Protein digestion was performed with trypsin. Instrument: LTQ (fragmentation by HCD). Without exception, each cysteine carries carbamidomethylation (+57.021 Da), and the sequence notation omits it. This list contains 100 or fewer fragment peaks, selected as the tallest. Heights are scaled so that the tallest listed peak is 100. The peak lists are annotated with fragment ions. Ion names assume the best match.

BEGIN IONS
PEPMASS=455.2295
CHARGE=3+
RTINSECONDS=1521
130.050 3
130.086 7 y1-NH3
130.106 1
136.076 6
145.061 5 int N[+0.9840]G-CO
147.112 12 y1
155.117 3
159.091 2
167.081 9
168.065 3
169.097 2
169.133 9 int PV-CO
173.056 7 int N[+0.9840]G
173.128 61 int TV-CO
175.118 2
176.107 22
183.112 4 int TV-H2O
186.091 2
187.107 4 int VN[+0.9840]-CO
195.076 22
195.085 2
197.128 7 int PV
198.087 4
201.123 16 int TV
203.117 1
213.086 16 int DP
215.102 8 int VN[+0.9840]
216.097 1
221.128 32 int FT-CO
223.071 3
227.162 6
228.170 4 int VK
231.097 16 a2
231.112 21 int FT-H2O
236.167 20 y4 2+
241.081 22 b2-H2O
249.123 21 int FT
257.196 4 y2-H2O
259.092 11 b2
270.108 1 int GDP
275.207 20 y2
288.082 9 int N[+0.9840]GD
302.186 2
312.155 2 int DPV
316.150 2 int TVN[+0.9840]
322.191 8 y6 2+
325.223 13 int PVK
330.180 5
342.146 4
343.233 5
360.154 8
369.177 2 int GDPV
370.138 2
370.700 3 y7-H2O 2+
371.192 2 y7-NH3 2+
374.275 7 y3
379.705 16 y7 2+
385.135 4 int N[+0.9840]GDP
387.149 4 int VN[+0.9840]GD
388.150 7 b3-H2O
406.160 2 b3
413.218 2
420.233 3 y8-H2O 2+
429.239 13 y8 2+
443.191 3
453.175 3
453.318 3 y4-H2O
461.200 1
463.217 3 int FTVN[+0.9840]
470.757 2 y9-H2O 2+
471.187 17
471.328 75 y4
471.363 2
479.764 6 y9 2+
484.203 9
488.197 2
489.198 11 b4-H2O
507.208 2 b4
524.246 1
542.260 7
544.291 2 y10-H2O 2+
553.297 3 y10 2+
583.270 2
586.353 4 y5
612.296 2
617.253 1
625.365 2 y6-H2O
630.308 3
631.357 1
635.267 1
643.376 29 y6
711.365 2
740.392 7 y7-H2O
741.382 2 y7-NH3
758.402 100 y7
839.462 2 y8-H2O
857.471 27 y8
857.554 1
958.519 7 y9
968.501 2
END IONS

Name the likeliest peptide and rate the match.
EEFTVN[+0.9840]GDPVKK 99%

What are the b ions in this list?
b2, b3 and b4.

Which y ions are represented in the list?
y1, y2, y3, y4, y5, y6, y7, y8, y9 and y10.

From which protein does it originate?
Glutamate receptor ionotropic, NMDA 1 (Grin1, P35438), residues 422 to 433.

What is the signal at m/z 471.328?
mz=471.328; ion=y4; description=the last 4 residues (PVKK), charge 1+